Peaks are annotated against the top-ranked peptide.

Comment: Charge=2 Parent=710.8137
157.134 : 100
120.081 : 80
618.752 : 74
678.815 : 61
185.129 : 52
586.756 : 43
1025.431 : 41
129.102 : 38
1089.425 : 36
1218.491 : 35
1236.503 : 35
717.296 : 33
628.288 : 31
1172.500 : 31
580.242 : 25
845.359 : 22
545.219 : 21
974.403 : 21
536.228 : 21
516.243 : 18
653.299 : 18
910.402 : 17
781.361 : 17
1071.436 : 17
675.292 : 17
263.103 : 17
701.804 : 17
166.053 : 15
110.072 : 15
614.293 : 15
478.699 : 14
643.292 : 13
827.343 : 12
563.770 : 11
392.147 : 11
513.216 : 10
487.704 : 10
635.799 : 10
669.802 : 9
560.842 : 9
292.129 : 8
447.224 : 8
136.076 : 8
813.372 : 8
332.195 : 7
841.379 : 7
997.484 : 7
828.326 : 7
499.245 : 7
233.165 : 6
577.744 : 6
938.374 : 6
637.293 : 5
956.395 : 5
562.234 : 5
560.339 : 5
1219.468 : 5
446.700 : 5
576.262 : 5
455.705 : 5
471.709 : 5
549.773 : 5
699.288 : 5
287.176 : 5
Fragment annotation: [(110.07, "imm H"), (120.08, "imm F"), (157.13, "a2"), (166.05, "y1"), (185.13, "b2"), (263.10, "int(FD)"), (332.20, "b3"), (392.15, "int(FDE)"), (447.22, "b4"), (455.71, "y7-CH4SO^2"), (478.70, "y7-H2O^2"), (487.70, "y7^2"), (499.25, "b8^2"), (513.22, "y8-CH4SO^2"), (516.24, "y4-CH4SO"), (545.22, "y8^2"), (562.23, "y4-H2O"), (563.77, "b9^2"), (576.26, "b5"), (580.24, "y4"), (586.76, "y9-CH4SO^2"), (618.75, "y9^2"), (628.29, "b10^2"), (643.29, "y10-CH4SO^2"), (653.30, "y5-CH4SO"), (675.29, "y10^2"), (678.82, "parent-CH4SO^2"), (699.29, "y5-H2O"), (701.80, "parent-H2O^2"), (717.30, "y5"), (781.36, "y6-CH4SO"), (827.34, "y6-H2O"), (828.33, "y6-NH3"), (841.38, "b7"), (845.36, "y6"), (910.40, "y7-CH4SO"), (956.40, "y7-H2O"), (974.40, "y7"), (997.48, "b8"), (1025.43, "y8-CH4SO"), (1071.44, "y8-H2O"), (1089.43, "y8"), (1172.50, "y9-CH4SO"), (1218.49, "y9-H2O"), (1219.47, "y9-NH3"), (1236.50, "y9")]
Plausible peptides:
- ALFDEQHREEM[+15.9949] (99%)
Mods: oxidation on M11 | Formula: C59H89N17O22S | Theoretical neutral mass: 1419.6089 Da | Precursor mass error: +2.8 ppm | Matched intensity: 86% | Cleavages seen: 10 of 10 | Source protein: Transcription initiation factor TFIID subunit 1 (TAF1, P21675) | Species: Homo sapiens | Precursor neutral mass: 1419.613 Da

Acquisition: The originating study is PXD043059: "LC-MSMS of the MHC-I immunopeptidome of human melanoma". The origin of the sample is Homo sapiens. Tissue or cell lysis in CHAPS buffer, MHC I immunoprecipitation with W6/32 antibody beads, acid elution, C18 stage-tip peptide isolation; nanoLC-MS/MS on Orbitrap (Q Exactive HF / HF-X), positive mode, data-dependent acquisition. Sample conditions: extract: MHC class I immunoprecipitated peptides. Enzyme: none (no digestion step).